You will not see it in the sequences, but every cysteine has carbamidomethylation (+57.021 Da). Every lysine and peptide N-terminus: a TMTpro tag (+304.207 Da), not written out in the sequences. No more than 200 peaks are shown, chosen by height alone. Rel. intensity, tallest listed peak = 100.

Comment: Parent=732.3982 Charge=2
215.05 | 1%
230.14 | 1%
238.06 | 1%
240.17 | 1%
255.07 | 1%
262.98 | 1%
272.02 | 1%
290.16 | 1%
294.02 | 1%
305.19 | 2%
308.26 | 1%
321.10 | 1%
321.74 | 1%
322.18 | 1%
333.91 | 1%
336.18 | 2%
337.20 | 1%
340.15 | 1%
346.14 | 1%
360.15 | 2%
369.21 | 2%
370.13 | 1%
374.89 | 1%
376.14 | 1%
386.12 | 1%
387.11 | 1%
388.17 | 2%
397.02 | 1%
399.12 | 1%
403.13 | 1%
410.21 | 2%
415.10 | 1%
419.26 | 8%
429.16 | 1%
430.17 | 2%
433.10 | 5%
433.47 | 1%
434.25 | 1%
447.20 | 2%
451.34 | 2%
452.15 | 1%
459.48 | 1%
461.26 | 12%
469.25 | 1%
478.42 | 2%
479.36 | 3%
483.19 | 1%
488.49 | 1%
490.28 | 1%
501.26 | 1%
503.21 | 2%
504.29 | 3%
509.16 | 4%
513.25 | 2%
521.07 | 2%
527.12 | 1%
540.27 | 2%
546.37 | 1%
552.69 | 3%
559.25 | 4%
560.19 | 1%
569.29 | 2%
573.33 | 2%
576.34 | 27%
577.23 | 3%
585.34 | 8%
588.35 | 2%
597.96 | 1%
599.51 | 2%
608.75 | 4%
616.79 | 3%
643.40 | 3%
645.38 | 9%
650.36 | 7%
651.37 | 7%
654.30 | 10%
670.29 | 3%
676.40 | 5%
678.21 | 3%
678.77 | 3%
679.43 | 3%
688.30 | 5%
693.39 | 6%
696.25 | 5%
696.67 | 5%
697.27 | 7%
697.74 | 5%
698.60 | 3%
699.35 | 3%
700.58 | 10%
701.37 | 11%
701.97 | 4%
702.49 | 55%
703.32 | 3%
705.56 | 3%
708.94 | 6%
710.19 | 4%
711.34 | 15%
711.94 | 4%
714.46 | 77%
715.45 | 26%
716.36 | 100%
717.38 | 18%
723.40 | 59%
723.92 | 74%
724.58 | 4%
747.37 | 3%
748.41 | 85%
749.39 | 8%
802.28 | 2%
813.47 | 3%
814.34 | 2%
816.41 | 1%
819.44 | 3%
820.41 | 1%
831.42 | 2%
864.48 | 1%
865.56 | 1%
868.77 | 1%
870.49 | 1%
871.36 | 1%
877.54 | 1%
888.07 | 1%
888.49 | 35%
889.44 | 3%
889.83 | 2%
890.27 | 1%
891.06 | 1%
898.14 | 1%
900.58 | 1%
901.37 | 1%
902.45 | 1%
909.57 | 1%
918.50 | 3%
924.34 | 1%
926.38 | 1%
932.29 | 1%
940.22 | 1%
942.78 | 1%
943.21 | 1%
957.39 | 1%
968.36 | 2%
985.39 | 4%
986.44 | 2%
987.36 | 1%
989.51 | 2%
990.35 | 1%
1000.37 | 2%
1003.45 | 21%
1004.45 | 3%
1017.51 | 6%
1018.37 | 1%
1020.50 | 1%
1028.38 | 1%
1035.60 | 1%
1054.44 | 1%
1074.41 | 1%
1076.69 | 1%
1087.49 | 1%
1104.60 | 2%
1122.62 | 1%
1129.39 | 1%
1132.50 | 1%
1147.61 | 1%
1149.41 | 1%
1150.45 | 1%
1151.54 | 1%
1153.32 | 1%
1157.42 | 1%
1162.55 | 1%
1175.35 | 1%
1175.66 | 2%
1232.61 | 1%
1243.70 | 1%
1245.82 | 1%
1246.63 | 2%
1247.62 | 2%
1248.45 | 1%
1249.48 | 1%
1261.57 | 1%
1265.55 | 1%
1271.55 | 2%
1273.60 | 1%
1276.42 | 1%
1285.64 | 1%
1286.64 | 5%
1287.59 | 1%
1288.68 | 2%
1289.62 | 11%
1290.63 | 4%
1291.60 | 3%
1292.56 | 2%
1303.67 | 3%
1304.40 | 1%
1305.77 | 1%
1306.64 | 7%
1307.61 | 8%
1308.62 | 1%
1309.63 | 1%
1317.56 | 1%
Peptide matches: {"RDGDAVVSAGGR": 0.99}
Modified residues: only the fixed ones | Calculated mass: 1462.7813 Da | Matched intensity: 43% | Protein match: Phosphoribosylamine--glycine ligase (purD, A0A291QBS9) | Location: 411-422 | Neutral mass: 1462.782 Da | Order not shown by the fragments: none
Peak annotations:
y7	645.38
y8	716.36
y9	831.42
y10	888.49
y11	1003.45
b1	461.26
b2	576.34
b4	748.41
b5	819.44
b6	918.50
b7	1017.51
b8	1104.60
b9	1175.66
b11	1289.62
y8-17	699.35
y9-18	813.47
y11-18	985.39
b2-17	559.25
a7	989.51
parent-18(2+)	723.40
b2-17 13C	560.19
b2 13C	577.23
y8 13C	717.38
b4 13C	749.39
y9-18 13C	814.34
b5 13C	820.41
y10 13C	889.44
y11 13C	1004.45
b7 13C	1018.37
b11 13C	1290.63

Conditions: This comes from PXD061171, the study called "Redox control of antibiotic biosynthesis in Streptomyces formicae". In terms of species, the sample is from Streptomyces formicae. Sample details: material: whole-cell biomass; medium: SFM agar; time: 5 days growth. Peptides were produced with trypsin as the protease. Acquisition: CID on Orbitrap Eclipse. Expect fragment mass errors of up to 0.5 m/z.